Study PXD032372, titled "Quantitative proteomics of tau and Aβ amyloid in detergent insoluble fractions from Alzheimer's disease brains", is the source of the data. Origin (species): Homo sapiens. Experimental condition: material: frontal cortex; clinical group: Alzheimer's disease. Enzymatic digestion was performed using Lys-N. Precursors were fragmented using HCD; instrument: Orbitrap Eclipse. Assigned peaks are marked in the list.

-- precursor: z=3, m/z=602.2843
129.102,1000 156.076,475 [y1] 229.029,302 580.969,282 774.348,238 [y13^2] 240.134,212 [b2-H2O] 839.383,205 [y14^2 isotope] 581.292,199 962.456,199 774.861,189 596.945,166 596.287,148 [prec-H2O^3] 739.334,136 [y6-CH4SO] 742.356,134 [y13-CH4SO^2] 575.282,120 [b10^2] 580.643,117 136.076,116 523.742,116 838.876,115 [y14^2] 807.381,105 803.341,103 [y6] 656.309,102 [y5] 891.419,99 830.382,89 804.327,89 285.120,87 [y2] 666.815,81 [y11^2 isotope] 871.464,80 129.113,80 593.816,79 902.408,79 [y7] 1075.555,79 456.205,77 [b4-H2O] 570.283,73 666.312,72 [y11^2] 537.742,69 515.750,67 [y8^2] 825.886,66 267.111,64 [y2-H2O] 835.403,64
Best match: KESESVDKVM(+15.99)DQKEH
Certainty: 0.99
Other contenders: n/a
Mods: oxidation on M10
Elemental formula: C73H121N21O30S
Theoretical neutral mass: 1803.8309 Da
Error: +0.1 ppm
Bond coverage: 9 of 14
Source protein: Heterogeneous nuclear ribonucleoprotein D0 (HNRNPD, Q14103)
Organism: Homo sapiens